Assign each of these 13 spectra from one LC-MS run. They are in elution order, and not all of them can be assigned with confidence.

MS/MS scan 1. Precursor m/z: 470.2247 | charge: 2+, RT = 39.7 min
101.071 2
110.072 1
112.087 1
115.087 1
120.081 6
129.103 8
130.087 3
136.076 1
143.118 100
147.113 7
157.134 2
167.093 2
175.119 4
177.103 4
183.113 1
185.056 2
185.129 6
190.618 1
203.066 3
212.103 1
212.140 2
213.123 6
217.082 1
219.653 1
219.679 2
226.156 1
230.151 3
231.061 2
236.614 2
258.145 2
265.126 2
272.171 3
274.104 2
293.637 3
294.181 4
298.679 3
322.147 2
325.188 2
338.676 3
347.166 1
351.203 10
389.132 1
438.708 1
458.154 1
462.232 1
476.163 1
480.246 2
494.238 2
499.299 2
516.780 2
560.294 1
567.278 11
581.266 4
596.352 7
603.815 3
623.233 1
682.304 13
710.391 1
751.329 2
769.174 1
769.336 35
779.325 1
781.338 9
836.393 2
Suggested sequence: [+57.0215]-ISDSEGFK
ID confidence: high
Runners-up: none close
Precursor error: +0.3 ppm; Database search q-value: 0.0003
Peaks accounted for:
mz,ion
147.113,y1 +K
294.181,y2 +F
351.203,y3 +G
480.246,y4 +E
567.278,y5 +S
682.304,y6 +D
769.336,y7 +S
258.145,b2 +[+57.0215]-IS
129.103,y1-H2O
130.087,y1-NH3
462.232,y4-H2O
751.329,y7-H2O
143.118,a1
230.151,a2
185.056,internal-SD-H2O
203.066,internal-SD
217.082,internal-SE
274.104,internal-SEG
389.132,internal-DSEG
120.081,F immonium

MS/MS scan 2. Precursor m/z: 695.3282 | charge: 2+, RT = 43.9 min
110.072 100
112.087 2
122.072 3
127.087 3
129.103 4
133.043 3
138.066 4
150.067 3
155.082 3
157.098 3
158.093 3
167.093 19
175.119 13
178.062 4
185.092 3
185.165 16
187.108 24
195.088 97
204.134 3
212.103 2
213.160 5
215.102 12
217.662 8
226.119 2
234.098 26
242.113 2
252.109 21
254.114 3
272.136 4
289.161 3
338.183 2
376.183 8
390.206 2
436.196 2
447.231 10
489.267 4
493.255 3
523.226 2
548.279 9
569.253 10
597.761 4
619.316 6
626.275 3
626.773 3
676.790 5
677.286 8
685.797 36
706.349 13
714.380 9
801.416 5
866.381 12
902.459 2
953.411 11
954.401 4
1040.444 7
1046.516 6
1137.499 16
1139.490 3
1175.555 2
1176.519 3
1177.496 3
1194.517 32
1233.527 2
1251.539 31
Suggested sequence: DVEGSTSPQIGD[+57.0215]K
ID confidence: very low
Runners-up: DVEGSTSPQIGDK[+57.0215], very low
The doubt is over which residue is modified.
Peaks accounted for (best match):
mz,ion
376.183,y3 +GD[+57.0215]K
489.267,y4 +I
714.380,y6 +PQ
801.416,y7 +S
902.459,y8 +T
1046.516,y10 +GS
1175.555,y11 +E
215.102,b2 +DV
129.103,y1-H2O
187.108,a2

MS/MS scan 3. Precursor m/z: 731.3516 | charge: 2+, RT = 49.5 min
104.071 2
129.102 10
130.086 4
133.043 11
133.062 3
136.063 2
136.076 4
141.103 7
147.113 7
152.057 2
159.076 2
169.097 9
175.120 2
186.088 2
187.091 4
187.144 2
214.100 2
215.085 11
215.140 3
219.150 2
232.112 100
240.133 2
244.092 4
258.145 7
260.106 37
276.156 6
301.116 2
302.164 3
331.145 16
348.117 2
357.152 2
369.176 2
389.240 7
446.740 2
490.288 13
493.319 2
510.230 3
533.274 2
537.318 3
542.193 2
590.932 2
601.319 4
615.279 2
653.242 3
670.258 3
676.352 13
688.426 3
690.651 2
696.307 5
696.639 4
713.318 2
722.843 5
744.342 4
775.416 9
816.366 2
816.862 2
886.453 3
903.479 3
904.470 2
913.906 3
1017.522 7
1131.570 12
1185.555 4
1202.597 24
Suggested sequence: C[+57.0215]VANNQVE[+57.0215]TLEK
ID confidence: high
Runners-up: none close
Precursor error: -2.9 ppm; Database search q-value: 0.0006
Peaks accounted for:
mz,ion
147.113,y1 +K
276.156,y2 +E
389.240,y3 +L
490.288,y4 +T
676.352,y5 +E[+57.0215]
775.416,y6 +V
903.479,y7 +Q
1017.522,y8 +N
1131.570,y9 +N
1202.597,y10 +A
260.106,b2 +C[+57.0215]V
331.145,b3 +A
129.102,y1-H2O
130.086,y1-NH3
258.145,y2-H2O
886.453,y7-NH3
670.258,b6-NH3
133.043,a1
232.112,a2
722.843,precursor-NH3²⁺
186.088,internal-AN
187.144,internal-TL-CO
215.140,internal-TL
357.152,internal-NNQ

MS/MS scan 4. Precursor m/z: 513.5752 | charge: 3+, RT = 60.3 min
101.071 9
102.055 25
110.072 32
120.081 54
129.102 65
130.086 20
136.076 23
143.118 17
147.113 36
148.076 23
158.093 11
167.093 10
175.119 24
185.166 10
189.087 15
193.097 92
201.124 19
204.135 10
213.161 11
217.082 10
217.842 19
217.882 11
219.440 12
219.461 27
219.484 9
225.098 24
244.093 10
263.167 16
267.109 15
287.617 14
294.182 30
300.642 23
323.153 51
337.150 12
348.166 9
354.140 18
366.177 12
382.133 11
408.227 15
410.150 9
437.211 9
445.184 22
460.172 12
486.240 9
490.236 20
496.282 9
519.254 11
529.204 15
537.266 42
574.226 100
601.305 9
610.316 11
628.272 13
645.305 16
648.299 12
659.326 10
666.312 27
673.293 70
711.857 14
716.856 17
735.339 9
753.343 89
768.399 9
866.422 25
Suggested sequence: [+57.0215]-YSHEVLSEENFK
ID confidence: low
Runners-up: YSH[+57.0215]EVLSEENFK, very low
The doubt is over which residue is modified.
Peaks accounted for (best match):
mz,ion
147.113,y1 +K
294.182,y2 +F
408.227,y3 +N
537.266,y4 +E
666.312,y5 +E
753.343,y6 +S
866.422,y7 +L
445.184,b3 +[+57.0215]-YSH
574.226,b4 +E
287.617,b4²⁺
673.293,b5 +V
337.150,b5²⁺
437.211,b7²⁺ +LS
129.102,y1-H2O
130.086,y1-NH3
519.254,y4-H2O
648.299,y5-H2O
735.339,y6-H2O
193.097,a1
185.166,internal-VL-CO
189.087,internal-SE-CO
201.124,internal-LS
213.161,internal-VL
217.082,internal-SE
225.098,internal-SH
244.093,internal-EN
267.109,internal-HE
348.166,internal-HEV-H2O
354.140,internal-SHE
366.177,internal-HEV
460.172,internal-SEEN
102.055,E immonium
110.072,H immonium
120.081,F immonium
136.076,Y immonium

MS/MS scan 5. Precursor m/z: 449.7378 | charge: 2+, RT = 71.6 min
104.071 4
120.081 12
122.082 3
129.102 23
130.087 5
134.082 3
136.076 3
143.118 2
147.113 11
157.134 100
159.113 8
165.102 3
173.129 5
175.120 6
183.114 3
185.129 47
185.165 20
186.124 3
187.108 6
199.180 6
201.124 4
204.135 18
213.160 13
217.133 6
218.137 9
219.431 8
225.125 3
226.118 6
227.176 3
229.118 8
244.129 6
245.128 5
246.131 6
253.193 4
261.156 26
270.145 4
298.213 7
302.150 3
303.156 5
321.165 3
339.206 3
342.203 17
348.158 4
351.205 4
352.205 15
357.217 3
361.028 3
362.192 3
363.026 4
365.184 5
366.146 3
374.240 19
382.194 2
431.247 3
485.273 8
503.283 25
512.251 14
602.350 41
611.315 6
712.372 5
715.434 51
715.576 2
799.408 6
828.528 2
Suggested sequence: VSTVFW[+31.9898]K
ID confidence: low
Runners-up: none close
Peaks accounted for:
mz,ion
147.113,y1 +K
365.184,y2 +W[+31.9898]
512.251,y3 +F
611.315,y4 +V
712.372,y5 +T
799.408,y6 +S
187.108,b2 +VS
129.102,y1-H2O
130.087,y1-NH3
348.158,y2-NH3
270.145,b3-H2O
159.113,a2
120.081,F immonium

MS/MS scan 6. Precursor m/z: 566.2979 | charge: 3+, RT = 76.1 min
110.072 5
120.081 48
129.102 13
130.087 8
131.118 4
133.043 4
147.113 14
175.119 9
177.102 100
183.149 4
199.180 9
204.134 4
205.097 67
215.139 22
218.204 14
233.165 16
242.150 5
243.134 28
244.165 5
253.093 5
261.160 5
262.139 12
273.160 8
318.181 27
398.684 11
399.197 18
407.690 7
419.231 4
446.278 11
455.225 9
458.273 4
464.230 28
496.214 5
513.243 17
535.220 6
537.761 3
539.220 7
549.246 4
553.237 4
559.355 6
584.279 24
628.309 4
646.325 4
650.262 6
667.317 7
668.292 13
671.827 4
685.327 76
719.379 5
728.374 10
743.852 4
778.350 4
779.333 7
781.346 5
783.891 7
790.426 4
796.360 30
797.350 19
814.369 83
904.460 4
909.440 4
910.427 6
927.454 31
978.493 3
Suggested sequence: LQISH[+57.0215]EAAAC[+57.0215]ITGLR
ID confidence: very low
Runners-up: LQISHE[+57.0215]AAAC[+57.0215]ITGLR, very low
The doubt is over which residue is modified.
Peaks accounted for (best match):
mz,ion
175.119,y1 +R
446.278,y4 +TGL
559.355,y5 +I
719.379,y6 +C[+57.0215]
790.426,y7 +A
628.309,y11²⁺
671.827,y12²⁺ +S
728.374,y13²⁺ +I
242.150,b2 +LQ
978.493,b9
783.891,y14-NH3²⁺
110.072,H immonium
133.043,C(cam) immonium

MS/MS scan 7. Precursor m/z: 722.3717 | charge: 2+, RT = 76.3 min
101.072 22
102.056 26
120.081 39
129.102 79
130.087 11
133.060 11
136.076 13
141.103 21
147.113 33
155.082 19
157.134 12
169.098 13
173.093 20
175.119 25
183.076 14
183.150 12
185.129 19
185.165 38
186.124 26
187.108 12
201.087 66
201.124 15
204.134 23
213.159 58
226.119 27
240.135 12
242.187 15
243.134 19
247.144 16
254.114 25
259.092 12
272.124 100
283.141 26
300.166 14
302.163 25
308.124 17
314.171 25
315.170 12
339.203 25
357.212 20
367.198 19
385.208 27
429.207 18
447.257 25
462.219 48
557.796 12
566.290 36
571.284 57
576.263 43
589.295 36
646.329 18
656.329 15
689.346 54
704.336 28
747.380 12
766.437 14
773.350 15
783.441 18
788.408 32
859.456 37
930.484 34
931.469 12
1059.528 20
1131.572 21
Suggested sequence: EAALEAAVLNK[+57.0215]EE
ID confidence: low
Runners-up: EAALEAAVLNKE[+57.0215]E, very low; EAALEAAVLNKEE[+57.0215], very low
The doubt is over which residue is modified.
Peaks accounted for (best match):
mz,ion
462.219,y3 +K[+57.0215]EE
576.263,y4 +N
689.346,y5 +L
788.408,y6 +V
859.456,y7 +A
930.484,y8 +A
1059.528,y9 +E
201.087,b2 +EA
272.124,b3 +A
385.208,b4 +L
656.329,b7 +EAA
259.092,y2-H2O
183.076,b2-H2O
254.114,b3-H2O
367.198,b4-H2O
102.056,a1
173.093,a2
357.212,a4
314.171,internal-ALE
429.207,internal-NK[+57.0215]E

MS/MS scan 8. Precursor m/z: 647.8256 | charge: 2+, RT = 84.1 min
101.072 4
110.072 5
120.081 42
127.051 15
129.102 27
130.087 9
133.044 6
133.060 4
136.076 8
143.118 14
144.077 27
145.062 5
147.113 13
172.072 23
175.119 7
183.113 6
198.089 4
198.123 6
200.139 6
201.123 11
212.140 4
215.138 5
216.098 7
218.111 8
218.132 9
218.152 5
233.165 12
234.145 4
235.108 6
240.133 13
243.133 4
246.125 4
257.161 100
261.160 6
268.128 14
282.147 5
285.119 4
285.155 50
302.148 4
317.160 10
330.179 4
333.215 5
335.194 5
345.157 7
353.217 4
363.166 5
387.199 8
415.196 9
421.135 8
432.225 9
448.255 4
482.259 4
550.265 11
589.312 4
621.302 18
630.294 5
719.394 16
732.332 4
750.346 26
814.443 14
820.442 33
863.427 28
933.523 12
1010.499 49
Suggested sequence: [+57.0215]-NLFIEAGC[+57.0215]SVK
ID confidence: moderate
Runners-up: none close
Peaks accounted for:
mz,ion
147.113,y1 +K
333.215,y3 +SV
550.265,y5 +GC[+57.0215]
621.302,y6 +A
750.346,y7 +E
863.427,y8 +I
1010.499,y9 +F
172.072,b1 +[+57.0215]-N
285.155,b2 +L
432.225,b3 +F
129.102,y1-H2O
130.087,y1-NH3
302.148,y6-H2O²⁺
732.332,y7-H2O
268.128,b2-NH3
415.196,b3-NH3
144.077,a1
257.161,a2
215.138,internal-IE-CO
233.165,internal-LF-CO
243.133,internal-IE
261.160,internal-LF
120.081,F immonium
133.044,C(cam) immonium

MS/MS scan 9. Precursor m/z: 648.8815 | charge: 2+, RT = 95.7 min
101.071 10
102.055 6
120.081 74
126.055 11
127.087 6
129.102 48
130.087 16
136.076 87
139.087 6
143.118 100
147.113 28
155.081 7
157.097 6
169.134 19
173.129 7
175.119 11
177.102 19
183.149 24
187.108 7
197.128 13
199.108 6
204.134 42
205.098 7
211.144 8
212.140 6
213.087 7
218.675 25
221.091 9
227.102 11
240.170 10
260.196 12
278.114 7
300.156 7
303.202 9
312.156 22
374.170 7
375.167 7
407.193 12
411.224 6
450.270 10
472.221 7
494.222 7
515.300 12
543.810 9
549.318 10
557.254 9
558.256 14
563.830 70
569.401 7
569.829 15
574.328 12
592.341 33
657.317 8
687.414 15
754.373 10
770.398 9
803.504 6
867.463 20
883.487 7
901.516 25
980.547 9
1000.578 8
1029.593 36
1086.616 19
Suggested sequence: LPPE[+57.0215]FSPVIIK
ID confidence: low
Runners-up: [+57.0215]-LPPEFSPVIIK, very low
The doubt is over which residue is modified.
Peaks accounted for (best match):
mz,ion
147.113,y1 +K
260.196,y2 +I
569.401,y5 +PVI
803.504,y7 +FS
1086.616,y9 +PE[+57.0215]
543.810,y9²⁺
592.341,y10²⁺ +P
211.144,b2 +LP
129.102,y1-H2O
130.087,y1-NH3
183.149,a2
120.081,F immonium

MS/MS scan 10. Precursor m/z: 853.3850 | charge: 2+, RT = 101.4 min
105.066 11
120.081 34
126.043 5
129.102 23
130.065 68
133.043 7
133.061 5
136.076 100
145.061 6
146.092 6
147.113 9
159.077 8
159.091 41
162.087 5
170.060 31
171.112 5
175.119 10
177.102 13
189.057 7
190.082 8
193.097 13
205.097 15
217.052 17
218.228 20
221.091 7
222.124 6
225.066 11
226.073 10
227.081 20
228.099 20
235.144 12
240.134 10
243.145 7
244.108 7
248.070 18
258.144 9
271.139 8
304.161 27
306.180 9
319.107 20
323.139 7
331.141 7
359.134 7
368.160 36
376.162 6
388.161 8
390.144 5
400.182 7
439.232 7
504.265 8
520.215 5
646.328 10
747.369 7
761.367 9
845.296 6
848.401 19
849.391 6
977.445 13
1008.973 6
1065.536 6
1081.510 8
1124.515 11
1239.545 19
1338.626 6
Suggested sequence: FGYVDFESAE[+57.0215]DLEK
ID confidence: moderate
Runners-up: none close
Peaks accounted for:
mz,ion
147.113,y1 +K
504.265,y4 +DLE
761.367,y6 +AE[+57.0215]
848.401,y7 +S
977.445,y8 +E
1124.515,y9 +F
1239.545,y10 +D
1338.626,y11 +V
205.097,b2 +FG
368.160,b3 +Y
129.102,y1-H2O
258.144,y2-H2O
177.102,a2
120.081,F immonium
136.076,Y immonium

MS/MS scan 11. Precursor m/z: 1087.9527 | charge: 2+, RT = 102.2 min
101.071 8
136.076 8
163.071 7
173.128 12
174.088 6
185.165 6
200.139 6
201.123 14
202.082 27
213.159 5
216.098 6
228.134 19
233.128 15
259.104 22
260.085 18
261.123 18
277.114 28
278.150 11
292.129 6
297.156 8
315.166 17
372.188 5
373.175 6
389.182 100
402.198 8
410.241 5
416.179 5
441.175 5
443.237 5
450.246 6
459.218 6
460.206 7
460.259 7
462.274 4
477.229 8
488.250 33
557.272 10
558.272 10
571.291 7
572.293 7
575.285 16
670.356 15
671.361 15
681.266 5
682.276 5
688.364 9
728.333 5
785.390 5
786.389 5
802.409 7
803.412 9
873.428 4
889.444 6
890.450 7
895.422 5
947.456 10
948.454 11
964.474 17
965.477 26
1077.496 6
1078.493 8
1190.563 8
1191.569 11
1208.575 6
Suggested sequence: [+57.0215]-SAAEM[+15.9949]YGSSFDLDYDFQR
ID confidence: very low
Runners-up: none close
Peaks accounted for:
mz,ion
450.246,y3 +FQR
728.333,y5 +YD
216.098,b2 +[+57.0215]-SA
416.179,b4 +AE
101.071,Q immonium
136.076,Y immonium

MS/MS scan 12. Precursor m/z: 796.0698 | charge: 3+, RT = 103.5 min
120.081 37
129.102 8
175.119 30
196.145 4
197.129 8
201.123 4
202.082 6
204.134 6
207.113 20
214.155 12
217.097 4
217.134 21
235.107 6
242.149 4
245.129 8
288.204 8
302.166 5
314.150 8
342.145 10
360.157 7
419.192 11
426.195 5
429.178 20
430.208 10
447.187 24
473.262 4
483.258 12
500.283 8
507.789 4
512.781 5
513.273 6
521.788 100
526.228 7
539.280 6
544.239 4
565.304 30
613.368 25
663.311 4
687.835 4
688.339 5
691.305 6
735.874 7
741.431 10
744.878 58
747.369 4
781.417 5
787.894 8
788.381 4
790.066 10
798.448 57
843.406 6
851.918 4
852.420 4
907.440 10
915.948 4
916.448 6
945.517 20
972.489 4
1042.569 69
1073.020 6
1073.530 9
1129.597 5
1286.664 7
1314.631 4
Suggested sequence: QISNLQQSISDAEQRGE[+57.0215]NALK
ID confidence: very low
Runners-up: QISNLQQSISDAE[+57.0215]QRGENALK, very low; QISNLQQSISD[+57.0215]AEQRGENALK, very low
The doubt is over which residue is modified.
Peaks accounted for (best match):
mz,ion
687.835,y12²⁺
787.894,y14²⁺ +SI
851.918,y15²⁺ +Q
915.948,y16²⁺ +Q
972.489,y17²⁺ +L
1073.020,y19²⁺ +SN
242.149,b2 +QI
129.102,y1-H2O
843.406,y15-NH3²⁺
907.440,y16-NH3²⁺
426.195,b4-NH3
539.280,b5-NH3
214.155,a2
790.066,precursor-H2O³⁺
688.339,y12²⁺ isotope
852.420,y15²⁺ isotope
916.448,y16²⁺ isotope
1073.530,y19²⁺ isotope

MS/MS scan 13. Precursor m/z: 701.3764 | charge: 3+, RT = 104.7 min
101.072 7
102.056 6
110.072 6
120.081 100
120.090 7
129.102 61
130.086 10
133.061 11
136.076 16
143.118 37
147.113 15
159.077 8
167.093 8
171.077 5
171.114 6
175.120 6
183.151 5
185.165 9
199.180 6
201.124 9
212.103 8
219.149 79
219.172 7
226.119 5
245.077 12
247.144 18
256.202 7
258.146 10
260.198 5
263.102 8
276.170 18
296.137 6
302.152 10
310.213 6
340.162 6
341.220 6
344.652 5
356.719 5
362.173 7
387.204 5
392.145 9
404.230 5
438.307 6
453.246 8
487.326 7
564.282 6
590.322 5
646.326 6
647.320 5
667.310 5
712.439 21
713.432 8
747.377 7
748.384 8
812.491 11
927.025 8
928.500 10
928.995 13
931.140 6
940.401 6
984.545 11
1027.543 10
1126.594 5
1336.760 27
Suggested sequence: VFDEFKPLVE[+57.0215]EPQNLIK
ID confidence: very low
Runners-up: VFDEFKPLVEE[+57.0215]PQNLIK, very low
The doubt is over which residue is modified.
Peaks accounted for (best match):
mz,ion
147.113,y1 +K
260.198,y2 +I
487.326,y4 +NL
712.439,y6 +PQ
356.719,y6²⁺
1027.543,y8 +E[+57.0215]E
1336.760,y11 +PLV
928.500,y15²⁺
247.144,b2 +VF
362.173,b3 +D
129.102,y1-H2O
130.086,y1-NH3
219.149,a2
226.119,internal-PQ
245.077,internal-DE
263.102,internal-FD
276.170,internal-FK
310.213,internal-PLV
340.162,internal-PQN
341.220,internal-NLI
392.145,internal-FDE
438.307,internal-KPLV
453.246,internal-PQNL
101.072,Q immonium
102.056,E immonium
120.081,F immonium
928.995,y15²⁺ isotope

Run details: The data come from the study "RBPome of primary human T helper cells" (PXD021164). Sample origin: Homo sapiens. The study maps RNA-binding proteins (the RBPome) of primary T helper cells by UV crosslinking followed by oligo-dT RNA interactome capture and orthogonal organic phase separation. This human RNA interactome capture subset compares UV-crosslinked with non-crosslinked CD4+ T cell blasts cultured under TH0 conditions from separate donors, plus one induced regulatory T cell sample. Sample conditions: material: CD4+ T helper cells (TH0 culture); treatment: UV crosslinking; extract: oligo-dT RNA interactome capture eluate, RNase treated. For digestion, trypsin was used. The peptide ions were fragmented by HCD; the mass spectrometer was Q Exactive HF.